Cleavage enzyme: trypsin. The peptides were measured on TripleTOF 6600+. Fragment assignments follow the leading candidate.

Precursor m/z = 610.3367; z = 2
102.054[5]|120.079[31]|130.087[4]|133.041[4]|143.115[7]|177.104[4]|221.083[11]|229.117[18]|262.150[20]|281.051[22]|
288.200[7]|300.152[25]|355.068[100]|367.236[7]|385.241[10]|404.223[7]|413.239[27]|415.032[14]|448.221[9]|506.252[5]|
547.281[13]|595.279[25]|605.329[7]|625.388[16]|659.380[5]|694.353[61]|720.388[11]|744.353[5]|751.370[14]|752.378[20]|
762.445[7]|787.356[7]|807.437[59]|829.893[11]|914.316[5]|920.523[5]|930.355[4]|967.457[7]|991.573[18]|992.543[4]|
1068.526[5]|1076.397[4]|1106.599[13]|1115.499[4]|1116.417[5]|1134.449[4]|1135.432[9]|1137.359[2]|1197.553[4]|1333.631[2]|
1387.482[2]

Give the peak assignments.
y2 +SR (262.150), y4 +AD (448.221), y5 +F (595.279), y6 +V (694.353), y7 +L (807.437), y7^2 (404.223), y8 +I (920.523), y9 +A (991.573), y10 +D (1106.599), b2 +ID (229.117), b3 +A (300.152), b4 +I (413.239), b6 +LV (625.388), Imm-F (120.079)

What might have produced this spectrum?
IDAILVFADSR
Match confidence: 0.99
Other contenders: none found

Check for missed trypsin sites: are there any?
No site was missed.

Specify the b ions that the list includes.
b2, b3, b4 and b6.